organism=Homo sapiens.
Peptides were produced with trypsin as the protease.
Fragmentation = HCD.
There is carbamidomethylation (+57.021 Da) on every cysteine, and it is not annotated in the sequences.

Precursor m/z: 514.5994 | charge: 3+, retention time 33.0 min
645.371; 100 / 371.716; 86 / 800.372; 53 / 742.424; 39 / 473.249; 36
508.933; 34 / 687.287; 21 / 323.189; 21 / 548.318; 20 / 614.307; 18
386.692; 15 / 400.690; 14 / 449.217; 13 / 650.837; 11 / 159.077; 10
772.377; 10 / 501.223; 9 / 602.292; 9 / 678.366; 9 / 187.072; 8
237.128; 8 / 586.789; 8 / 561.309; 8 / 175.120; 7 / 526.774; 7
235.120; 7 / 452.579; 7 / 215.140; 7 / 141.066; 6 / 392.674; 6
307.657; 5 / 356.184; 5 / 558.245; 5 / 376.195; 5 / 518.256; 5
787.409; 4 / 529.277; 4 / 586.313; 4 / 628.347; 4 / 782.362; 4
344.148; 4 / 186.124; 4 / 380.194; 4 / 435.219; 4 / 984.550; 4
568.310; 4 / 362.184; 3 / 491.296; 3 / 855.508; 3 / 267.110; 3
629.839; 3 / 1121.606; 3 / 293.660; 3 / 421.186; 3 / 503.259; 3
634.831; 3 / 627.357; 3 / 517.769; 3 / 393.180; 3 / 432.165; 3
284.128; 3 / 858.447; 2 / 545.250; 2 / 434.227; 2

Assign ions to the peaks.
175.12 → y1
491.30 → y4
548.32 → y5
645.37 → y6
323.19 → y6(2+)
742.42 → y7
371.72 → y7(2+)
855.51 → y8
984.55 → y9
1121.61 → y10
561.31 → y10(2+)
629.84 → y11(2+)
678.37 → y12(2+)
452.58 → y12(3+)
187.07 → b2
284.13 → b3
421.19 → b4
558.25 → b5
687.29 → b6
344.15 → b6(2+)
800.37 → b7
400.69 → b7(2+)
449.22 → b8(2+)
627.36 → y6-18
628.35 → y6-17
782.36 → b7-18
159.08 → a2
772.38 → a7
235.12 → internal PH
267.11 → internal HE
362.18 → internal HEL-18
380.19 → internal HEL
501.22 → internal EPHH
568.31 → internal PPGSTK
614.31 → internal PHHEL

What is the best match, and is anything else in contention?
GEPHHELPPGSTKR
Posterior probability: 0.99